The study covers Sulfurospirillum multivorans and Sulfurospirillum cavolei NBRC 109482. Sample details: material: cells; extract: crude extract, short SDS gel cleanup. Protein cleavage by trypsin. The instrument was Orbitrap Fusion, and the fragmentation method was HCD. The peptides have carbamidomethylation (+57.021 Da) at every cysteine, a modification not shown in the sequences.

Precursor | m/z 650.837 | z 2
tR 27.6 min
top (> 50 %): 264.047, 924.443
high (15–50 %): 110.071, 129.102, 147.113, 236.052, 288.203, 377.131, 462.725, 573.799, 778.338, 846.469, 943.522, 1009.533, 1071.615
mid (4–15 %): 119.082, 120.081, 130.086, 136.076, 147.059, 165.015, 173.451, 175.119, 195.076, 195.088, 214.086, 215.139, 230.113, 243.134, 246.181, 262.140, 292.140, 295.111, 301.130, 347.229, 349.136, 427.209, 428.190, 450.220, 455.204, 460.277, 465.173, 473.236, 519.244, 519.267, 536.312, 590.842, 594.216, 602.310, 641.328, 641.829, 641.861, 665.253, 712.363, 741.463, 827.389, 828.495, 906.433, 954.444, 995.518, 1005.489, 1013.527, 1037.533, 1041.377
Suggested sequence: PGHYGNTQVTVK
Confidence: 0.99
PTMs: none
Elemental formula: C57H89N17O18
Monoisotopic mass: 1299.6571 Da
Intensity explained: 28%
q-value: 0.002
Protein: 50S ribosomal protein L3 (SMUL_2703, A0AA86ANU7)
Species: Sulfurospirillum multivorans
Order not fixed by the main ion series: G5-Q8
Matched peaks:
m/z 147.113: y1
m/z 246.181: y2
m/z 347.229: y3
m/z 846.469: y8
m/z 1009.533: y9
m/z 573.799: y10++
m/z 602.310: y11++
m/z 292.140: b3
m/z 455.204: b4
m/z 428.190: b8++
m/z 954.444: b9
m/z 129.102: y1-H2O
m/z 130.086: y1-NH3
m/z 519.244: b10-H2O++
m/z 427.209: a4
m/z 641.829: precursor-H2O++
m/z 110.071: imm(H)
m/z 136.076: imm(Y)